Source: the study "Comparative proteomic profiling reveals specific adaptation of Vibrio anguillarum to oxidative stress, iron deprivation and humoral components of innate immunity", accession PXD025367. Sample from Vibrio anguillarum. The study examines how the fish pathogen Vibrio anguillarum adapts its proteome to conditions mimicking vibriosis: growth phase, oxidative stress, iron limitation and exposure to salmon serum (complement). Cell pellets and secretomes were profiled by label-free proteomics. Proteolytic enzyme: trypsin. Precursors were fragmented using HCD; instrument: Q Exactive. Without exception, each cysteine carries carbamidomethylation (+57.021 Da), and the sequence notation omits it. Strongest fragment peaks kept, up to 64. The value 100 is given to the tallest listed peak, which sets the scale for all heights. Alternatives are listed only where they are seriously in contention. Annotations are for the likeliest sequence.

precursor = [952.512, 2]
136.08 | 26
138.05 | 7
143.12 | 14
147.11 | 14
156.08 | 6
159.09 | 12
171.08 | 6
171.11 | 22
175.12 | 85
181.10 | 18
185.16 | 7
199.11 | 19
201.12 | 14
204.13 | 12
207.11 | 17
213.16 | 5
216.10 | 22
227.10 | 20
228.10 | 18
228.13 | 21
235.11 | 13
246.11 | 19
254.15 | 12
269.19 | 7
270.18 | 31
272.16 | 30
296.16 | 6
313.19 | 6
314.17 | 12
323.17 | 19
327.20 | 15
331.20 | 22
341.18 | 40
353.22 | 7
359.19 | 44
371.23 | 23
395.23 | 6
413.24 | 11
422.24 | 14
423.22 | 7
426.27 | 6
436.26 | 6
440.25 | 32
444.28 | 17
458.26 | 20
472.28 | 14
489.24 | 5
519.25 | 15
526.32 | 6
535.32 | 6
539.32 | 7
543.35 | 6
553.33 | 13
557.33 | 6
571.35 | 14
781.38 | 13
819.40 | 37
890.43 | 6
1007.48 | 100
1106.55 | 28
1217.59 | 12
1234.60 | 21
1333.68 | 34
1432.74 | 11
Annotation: 1007.48 y9, 175.12 y1, 359.19 b4, 341.18 b4-H2O, 1333.68 y12, 270.18 internal-GLV, 272.16 internal-TGL, 1106.55 y10, 136.08 imm. Y, 371.23 internal-TGLV, 171.11 internal-GL, 331.20 a4, 1234.60 y11, 228.13 internal-VQ, 227.10 internal-PE, 246.11 internal-STG, 199.11 internal-PE-CO, 228.10 internal-STG-H2O, 444.28 a5, 519.25 y5, 327.20 internal-VVQ, 472.28 b5, 201.12 b2, 571.35 b6, 143.12 internal-GL-CO, 781.38 y7, 553.33 b6-H2O, 254.15 internal-TGL-H2O, 1217.59 y11-NH3, 1432.74 y13, 185.16 internal-LV-CO, 426.27 internal-VVQV, 543.35 a6, 489.24 internal-VPEY, 213.16 internal-LV
Ranked matches:
#1 LSTGLVVQVPEYVATGDR - 0.99
Chemical formula: C84H138N22O28; Bond coverage: 10 of 17; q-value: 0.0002; Source protein: Elongation factor P-like protein (yeiP, A0A191W4J5); Taxon: Vibrio anguillarum; Precursor neutral mass: 1903.009 Da